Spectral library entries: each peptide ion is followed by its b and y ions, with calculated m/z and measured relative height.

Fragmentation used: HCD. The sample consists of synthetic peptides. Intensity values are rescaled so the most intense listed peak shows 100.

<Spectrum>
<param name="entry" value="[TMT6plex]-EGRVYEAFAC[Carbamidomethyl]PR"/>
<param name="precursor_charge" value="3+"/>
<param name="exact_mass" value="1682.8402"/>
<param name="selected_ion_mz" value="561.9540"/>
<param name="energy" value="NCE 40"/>
<MZ>175.119 272.172 286.671 336.206 359.213 416.234 417.737 432.202 482.258 503.239 517.777 591.311 626.830 634.814 650.308 663.325 706.845 721.345 850.388 963.510 1013.451 1034.547 1112.519 1181.615 1252.652</MZ>
<intensity>49 46 60 6 21 16 8 24 61 67 66 98 55 2 67 45 11 100 67 14 56 15 30 9 9</intensity>
<assignment>"y1" "y2" "b3^2+" "b4^2+" "b1" "b2" "b5^2+" "y3" "b6^2+" "y4" "b7^2+" "b8^2+" "b9^2+" "y10^2+" "y5" "y11^2+" "b10^2+" "y6" "y7" "b6" "y8" "b7" "y9" "b8" "b9"</assignment>
</Spectrum>

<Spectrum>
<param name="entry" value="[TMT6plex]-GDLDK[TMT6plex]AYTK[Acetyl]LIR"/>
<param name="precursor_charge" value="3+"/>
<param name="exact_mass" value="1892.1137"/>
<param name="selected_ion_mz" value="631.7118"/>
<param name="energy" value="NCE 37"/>
<MZ>175.119 287.192 288.203 401.287 402.219 494.297 515.303 529.816 571.393 611.348 630.330 661.871 672.440 689.916 746.458 746.924 803.466 803.972 835.504 860.008 906.541</MZ>
<intensity>100 8 8 6 55 19 6 24 7 27 81 37 9 6 54 79 41 32 10 29 11</intensity>
<assignment>"y1" "b1" "y2" "y3" "b2" "b5^2+" "b3" "b6^2+" "y4" "b7^2+" "b4" "b8^2+" "y5" "y9^2+" "y10^2+" "b9^2+" "b10^2+" "y11^2+" "y6" "b11^2+" "y7"</assignment>
</Spectrum>

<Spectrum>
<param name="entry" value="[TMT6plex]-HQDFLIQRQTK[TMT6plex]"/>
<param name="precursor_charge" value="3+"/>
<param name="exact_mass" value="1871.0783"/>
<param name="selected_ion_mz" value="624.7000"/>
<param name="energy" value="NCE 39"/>
<MZ>184.118 305.661 367.229 376.276 379.195 381.245 435.737 445.274 477.323 492.279 495.288 501.816 558.359 605.382 610.315 631.893 634.359 689.406 698.388 748.912 753.435 757.383 761.483 870.467 889.542 983.551 1002.626 1111.610 1262.778 1377.805</MZ>
<intensity>2 29 34 33 38 5 15 6 23 2 10 5 4 29 66 100 14 14 3 3 35 27 2 27 4 9 2 2 2 2</intensity>
<assignment>"b1^2+" "b3^2+" "b1" "y1" "b4^2+" "y4^2+" "b5^2+" "y5^2+" "y2" "b6^2+" "b2" "y6^2+" "y7^2+" "y3" "b3" "y8^2+" "b8^2+" "y9^2+" "b9^2+" "b10^2+" "y10^2+" "b4" "y4" "b5" "y5" "b6" "y6" "b7" "y8" "y9"</assignment>
</Spectrum>

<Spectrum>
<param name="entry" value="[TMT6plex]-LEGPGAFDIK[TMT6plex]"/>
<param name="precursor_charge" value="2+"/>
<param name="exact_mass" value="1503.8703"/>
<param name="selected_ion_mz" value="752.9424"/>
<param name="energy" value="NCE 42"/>
<MZ>343.254 376.276 472.297 489.360 529.318 604.387 626.371 683.393 751.455 754.430 822.492 879.514 901.498 976.567 1016.525 1033.588 1129.609 1162.631</MZ>
<intensity>81 77 76 100 28 16 2 14 12 15 5 5 5 10 30 12 3 4</intensity>
<assignment>"b1" "y1" "b2" "y2" "b3" "y3" "b4" "b5" "y4" "b6" "y5" "y6" "b7" "y7" "b8" "y8" "b9" "y9"</assignment>
</Spectrum>

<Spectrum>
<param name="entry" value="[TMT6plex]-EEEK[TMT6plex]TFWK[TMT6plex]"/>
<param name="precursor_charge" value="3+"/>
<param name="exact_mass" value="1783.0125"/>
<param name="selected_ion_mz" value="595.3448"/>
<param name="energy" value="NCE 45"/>
<MZ>359.213 376.276 487.782 488.255 538.305 562.355 584.368 611.840 617.298 648.889 704.879 709.423 713.411 810.471 974.556 1075.604 1222.672</MZ>
<intensity>71 100 14 65 14 76 8 12 58 6 3 41 7 33 4 3 4</intensity>
<assignment>"b1" "y1" "b4^2+" "b2" "b5^2+" "y2" "y5^2+" "b6^2+" "b3" "y6^2+" "b7^2+" "y3" "y7^2+" "y4" "b4" "b5" "b6"</assignment>
</Spectrum>

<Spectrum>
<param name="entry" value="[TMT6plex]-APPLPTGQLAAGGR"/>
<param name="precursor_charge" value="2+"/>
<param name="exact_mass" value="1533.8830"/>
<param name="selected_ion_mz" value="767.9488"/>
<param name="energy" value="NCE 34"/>
<MZ>175.119 289.162 301.207 360.199 398.260 431.236 464.254 520.796 544.320 569.322 608.397 617.849 729.400 830.448 927.501 991.577 1040.585 1137.637 1234.690</MZ>
<intensity>4 2 100 2 8 3 12 2 2 3 10 82 2 1 16 1 2 6 19</intensity>
<assignment>"y1" "y3" "b1" "y4" "b2" "y5" "y10^2+" "y11^2+" "y6" "y12^2+" "b4" "y13^2+" "y8" "y9" "y10" "b8" "y11" "y12" "y13"</assignment>
</Spectrum>

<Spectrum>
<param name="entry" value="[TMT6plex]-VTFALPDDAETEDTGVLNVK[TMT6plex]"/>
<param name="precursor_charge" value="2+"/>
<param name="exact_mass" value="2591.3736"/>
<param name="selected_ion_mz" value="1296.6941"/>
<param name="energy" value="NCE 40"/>
<MZ>329.239 376.276 430.286 475.344 577.355 589.387 648.392 702.471 761.476 801.540 858.561 959.609 973.556 1074.636 1088.583 1159.620 1203.678 1288.662 1304.726 1389.710 1433.769 1504.806 1619.833 1633.779 1831.912</MZ>
<intensity>31 34 35 16 55 23 100 21 47 3 10 15 6 6 9 3 3 5 4 2 2 3 2 1 4</intensity>
<assignment>"b1" "y1" "b2" "y2" "b3" "y3" "b4" "y4" "b5" "y5" "y6" "y7" "b7" "y8" "b8" "b9" "y9" "b10" "y10" "b11" "y11" "y12" "y13" "b13" "y15"</assignment>
</Spectrum>

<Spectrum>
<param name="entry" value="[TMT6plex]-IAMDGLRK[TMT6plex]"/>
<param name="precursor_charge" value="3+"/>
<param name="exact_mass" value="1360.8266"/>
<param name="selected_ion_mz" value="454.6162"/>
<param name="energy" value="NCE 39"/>
<MZ>266.692 343.254 351.745 376.276 409.258 414.291 474.779 493.786 510.297 660.359 717.380 830.464 1019.587</MZ>
<intensity>1 11 100 22 1 18 1 2 9 28 10 1 1</intensity>
<assignment>"y2^2+" "b1" "y4^2+" "y1" "y5^2+" "b2" "y6^2+" "b7^2+" "y7^2+" "b4" "b5" "b6" "y7"</assignment>
</Spectrum>

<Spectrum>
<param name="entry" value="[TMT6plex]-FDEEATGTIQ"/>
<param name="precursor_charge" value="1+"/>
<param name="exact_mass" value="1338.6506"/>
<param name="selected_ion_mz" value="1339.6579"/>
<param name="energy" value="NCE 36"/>
<MZ>147.076 260.160 377.239 492.266 621.308 750.351 821.388 922.436 979.457 1080.505 1193.589</MZ>
<intensity>5 4 25 100 51 82 39 16 20 12 2</intensity>
<assignment>"y1" "y2" "b1" "b2" "b3" "b4" "b5" "b6" "b7" "b8" "b9"</assignment>
</Spectrum>

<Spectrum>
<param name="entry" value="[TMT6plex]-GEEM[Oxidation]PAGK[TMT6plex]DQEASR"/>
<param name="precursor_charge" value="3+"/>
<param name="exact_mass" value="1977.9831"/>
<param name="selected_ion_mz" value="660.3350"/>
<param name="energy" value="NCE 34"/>
<MZ>175.119 333.188 545.277 590.289 644.346 695.358</MZ>
<intensity>33 33 33 100 67 67</intensity>
<assignment>"y1" "y3" "b3" "y5" "y10^2+" "b9^2+"</assignment>
</Spectrum>

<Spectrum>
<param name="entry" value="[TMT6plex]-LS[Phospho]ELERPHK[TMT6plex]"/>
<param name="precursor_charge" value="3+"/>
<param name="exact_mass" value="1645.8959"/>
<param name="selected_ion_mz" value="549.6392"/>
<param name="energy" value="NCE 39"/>
<MZ>257.171 305.697 343.254 376.276 383.748 448.269 504.811 513.335 519.265 569.333 610.387 639.295 881.422 895.531</MZ>
<intensity>22 38 23 100 31 10 45 32 6 23 77 3 2 2</intensity>
<assignment>"y2^2+" "y3^2+" "b1" "y1" "y4^2+" "y5^2+" "y6^2+" "y2" "b6^2+" "y7^2+" "y3" "b3" "b5" "y5"</assignment>
</Spectrum>

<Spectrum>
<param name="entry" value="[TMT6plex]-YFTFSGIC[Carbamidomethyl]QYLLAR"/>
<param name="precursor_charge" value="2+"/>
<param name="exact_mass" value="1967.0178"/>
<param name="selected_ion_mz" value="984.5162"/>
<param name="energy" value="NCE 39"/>
<MZ>175.119 246.156 359.240 393.234 472.324 540.302 635.388 641.350 763.446 788.418 875.450 923.477 932.472 1036.561 1045.556 1093.582 1180.614 1205.586 1327.683 1333.645 1428.730 1496.708 1575.799 1609.792 1793.913</MZ>
<intensity>56 10 12 100 9 43 8 31 7 18 14 10 35 4 28 13 19 7 14 7 15 3 14 2 2</intensity>
<assignment>"y1" "y2" "y3" "b1" "y4" "b2" "y5" "b3" "y6" "b4" "b5" "y7" "b6" "y8" "b7" "y9" "y10" "b8" "y11" "b9" "y12" "b10" "y13" "b11" "b13"</assignment>
</Spectrum>

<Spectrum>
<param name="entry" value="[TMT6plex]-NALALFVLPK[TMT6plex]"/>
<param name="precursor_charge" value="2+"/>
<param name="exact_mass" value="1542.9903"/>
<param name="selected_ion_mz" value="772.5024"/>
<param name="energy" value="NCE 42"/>
<MZ>344.213 376.276 415.250 473.328 528.334 586.413 599.371 685.481 712.456 832.549 859.524 945.633 958.592 1016.671</MZ>
<intensity>34 23 49 100 50 16 65 5 50 7 37 3 16 1</intensity>
<assignment>"b1" "y1" "b2" "y2" "b3" "y3" "b4" "y4" "b5" "y5" "b6" "y6" "b7" "y7"</assignment>
</Spectrum>